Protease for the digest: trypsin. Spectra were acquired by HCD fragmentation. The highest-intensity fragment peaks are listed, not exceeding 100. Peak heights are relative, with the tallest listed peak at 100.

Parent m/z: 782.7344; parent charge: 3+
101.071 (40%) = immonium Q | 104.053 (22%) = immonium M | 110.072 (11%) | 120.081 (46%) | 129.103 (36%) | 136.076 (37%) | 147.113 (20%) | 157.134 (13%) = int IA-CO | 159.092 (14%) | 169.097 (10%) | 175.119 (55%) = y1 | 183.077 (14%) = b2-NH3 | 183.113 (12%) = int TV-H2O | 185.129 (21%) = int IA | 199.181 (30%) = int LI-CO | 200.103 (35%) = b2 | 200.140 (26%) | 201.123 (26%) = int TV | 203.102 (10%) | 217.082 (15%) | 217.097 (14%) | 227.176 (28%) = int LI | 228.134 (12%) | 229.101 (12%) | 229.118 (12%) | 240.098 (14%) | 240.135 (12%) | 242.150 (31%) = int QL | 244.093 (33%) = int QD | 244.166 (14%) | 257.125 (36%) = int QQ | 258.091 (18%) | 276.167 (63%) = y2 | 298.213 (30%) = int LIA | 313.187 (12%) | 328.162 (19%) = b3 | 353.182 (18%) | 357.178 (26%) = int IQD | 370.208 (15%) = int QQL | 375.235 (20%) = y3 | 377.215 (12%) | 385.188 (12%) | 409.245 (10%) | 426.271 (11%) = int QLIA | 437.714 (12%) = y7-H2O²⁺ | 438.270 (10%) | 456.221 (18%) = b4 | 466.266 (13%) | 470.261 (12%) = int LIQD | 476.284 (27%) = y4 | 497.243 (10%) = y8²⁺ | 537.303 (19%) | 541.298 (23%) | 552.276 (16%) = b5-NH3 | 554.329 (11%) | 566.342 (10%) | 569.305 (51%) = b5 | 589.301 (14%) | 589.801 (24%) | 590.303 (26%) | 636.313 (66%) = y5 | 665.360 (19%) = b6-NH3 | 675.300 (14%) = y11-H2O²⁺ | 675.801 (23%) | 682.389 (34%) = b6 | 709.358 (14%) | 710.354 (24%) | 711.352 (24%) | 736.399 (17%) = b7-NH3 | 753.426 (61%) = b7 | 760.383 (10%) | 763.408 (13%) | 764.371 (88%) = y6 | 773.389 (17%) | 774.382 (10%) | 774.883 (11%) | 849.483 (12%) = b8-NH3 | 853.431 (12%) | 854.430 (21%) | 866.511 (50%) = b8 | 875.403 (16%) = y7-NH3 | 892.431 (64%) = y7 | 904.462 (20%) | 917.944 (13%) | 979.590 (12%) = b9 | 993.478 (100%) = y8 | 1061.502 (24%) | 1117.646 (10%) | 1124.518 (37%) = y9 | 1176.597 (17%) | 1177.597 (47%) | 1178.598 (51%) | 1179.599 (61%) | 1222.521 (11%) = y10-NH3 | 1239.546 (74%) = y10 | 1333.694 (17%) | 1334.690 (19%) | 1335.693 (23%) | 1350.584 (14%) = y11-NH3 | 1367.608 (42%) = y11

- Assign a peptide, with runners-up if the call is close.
  AQQQLIALIQDMTQQC[+57.0215]TVTR
Probability correct: 99%

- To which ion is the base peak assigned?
  The ion y8 gives the peak at m/z 993.478; it corresponds to the last 8 residues (TQQCTVTR), charge 1+.

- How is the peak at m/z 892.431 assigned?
  The identity of the m/z 892.431 peak is y7: the last 7 residues (QQCTVTR), charge 1+.

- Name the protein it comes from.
  Caspase recruitment domain-containing protein 14 (CARD14, Q9BXL6), residues 741 to 760.